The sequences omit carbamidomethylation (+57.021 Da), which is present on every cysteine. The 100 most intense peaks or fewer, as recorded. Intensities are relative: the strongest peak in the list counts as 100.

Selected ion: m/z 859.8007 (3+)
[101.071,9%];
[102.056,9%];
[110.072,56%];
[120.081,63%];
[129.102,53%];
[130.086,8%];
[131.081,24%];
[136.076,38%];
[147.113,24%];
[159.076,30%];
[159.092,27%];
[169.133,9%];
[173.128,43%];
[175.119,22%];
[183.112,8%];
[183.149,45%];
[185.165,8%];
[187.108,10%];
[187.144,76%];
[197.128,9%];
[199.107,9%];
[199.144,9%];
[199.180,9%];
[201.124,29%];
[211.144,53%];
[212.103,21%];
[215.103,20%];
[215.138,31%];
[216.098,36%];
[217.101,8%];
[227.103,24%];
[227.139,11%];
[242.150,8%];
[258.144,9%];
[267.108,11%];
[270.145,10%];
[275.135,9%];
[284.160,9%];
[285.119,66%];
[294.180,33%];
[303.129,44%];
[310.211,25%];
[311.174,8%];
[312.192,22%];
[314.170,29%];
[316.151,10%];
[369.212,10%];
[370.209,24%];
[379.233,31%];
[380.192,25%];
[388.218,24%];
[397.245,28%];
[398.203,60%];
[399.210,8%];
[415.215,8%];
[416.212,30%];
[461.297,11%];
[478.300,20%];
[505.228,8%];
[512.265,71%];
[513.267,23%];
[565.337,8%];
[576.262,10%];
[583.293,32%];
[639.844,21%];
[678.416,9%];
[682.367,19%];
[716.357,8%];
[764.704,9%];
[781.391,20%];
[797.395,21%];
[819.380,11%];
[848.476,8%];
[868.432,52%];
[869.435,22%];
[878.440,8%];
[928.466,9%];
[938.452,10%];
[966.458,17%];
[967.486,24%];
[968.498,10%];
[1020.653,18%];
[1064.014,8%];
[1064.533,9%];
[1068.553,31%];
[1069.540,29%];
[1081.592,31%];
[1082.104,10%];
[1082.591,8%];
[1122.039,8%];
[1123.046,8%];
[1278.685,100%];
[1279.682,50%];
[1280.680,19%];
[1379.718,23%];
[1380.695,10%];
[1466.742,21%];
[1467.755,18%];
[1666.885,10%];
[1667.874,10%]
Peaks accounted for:
147.113  y1 +K
415.215  y3 +HM
512.265  y4 +P
583.293  y5 +A
682.367  y6 +V
797.395  y7 +D
868.432  y8 +A
967.486  y9 +V
1068.553  y10 +T
1278.685  y12 +PL
639.844  y12^2+
1379.718  y13 +T
1466.742  y14 +S
1666.885  y16 +SL
1081.592  y21^2+
159.076  b2 +SA
216.098  b3 +G
303.129  b4 +S
416.212  b5 +L
129.102  y1-H2O
130.086  y1-NH3
285.119  b4-H2O
398.203  b5-H2O
131.081  a2
275.135  a4
388.218  a5
258.144  int(GSL)
294.180  int(TPL-H2O)
310.211  int(PLV)
312.192  int(TPL)
397.245  int(PLVS)
110.072  imm(H)
217.101  b3 isotope
399.210  b5-H2O isotope
513.267  y4 isotope
869.435  y8 isotope
1279.682  y12 isotope
1280.680  y12 2nd isotope
1467.755  y14 isotope
Sequence: SAGSLPLVSVSLSTPLTVADVAPHMK
Conf.: 99%
Modified residues: none
Share of listed intensity explained: 53%
Bonds covered: 17 of 25
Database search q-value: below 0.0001
Protein: Integrator complex subunit 1 (Ints1, Q6P4S8)
Position in protein: 2032-2057
Taxon: Mus musculus
Precursor neutral mass: 2576.380 Da
Order taken from the database: S1-A2, P6-V10, S11-L12, P15-L16, H24-M25

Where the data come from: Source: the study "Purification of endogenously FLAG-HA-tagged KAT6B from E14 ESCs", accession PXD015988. The biological source of the sample is Mus musculus. Recorded for this sample: strain: E14 embryonic stem cells; material: nuclear extract; genotype: endogenous N-terminal FLAG-HA-tagged Kat6b; treatment: FLAG affinity purification, bait KAT6B; extract: anti-FLAG pull-down eluate, in-gel trypsin digest. The digesting enzyme was trypsin. Note that the data were acquired on Orbitrap Fusion Lumos with HCD fragmentation.